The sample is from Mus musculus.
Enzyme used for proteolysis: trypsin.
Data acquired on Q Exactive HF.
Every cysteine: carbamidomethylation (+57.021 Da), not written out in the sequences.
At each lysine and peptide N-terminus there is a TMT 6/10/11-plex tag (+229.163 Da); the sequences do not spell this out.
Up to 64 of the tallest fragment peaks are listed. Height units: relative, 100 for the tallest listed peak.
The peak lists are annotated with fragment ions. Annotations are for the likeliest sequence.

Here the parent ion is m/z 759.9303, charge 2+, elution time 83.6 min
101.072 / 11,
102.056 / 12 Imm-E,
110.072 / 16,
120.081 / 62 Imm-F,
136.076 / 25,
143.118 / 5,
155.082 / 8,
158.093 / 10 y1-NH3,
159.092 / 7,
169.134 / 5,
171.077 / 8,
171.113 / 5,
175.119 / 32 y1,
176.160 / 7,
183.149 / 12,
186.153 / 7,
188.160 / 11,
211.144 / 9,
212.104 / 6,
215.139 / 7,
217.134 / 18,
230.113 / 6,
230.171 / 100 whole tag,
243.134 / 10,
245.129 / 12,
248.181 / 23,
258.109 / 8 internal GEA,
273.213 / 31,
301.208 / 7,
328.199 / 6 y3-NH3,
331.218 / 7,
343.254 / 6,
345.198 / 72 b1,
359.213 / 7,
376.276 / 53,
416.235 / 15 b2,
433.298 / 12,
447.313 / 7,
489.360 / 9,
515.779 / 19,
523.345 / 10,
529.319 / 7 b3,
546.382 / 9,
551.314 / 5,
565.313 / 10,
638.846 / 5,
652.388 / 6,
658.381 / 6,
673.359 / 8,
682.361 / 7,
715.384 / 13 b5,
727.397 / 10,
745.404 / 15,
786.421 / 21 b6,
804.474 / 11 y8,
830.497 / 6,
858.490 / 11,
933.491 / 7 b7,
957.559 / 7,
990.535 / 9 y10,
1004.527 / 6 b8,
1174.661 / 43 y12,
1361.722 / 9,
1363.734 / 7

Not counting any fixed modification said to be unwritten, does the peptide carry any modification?
Yes, the peptide is modified: deamidation on N1.

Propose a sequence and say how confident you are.
N(+0.98)AIGEAFAAVGLR, probability 0.99

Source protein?
Obscurin (Obscn, A2AAJ9), residues 85 to 97.

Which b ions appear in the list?
b1, b2, b3, b5, b6, b7 and b8.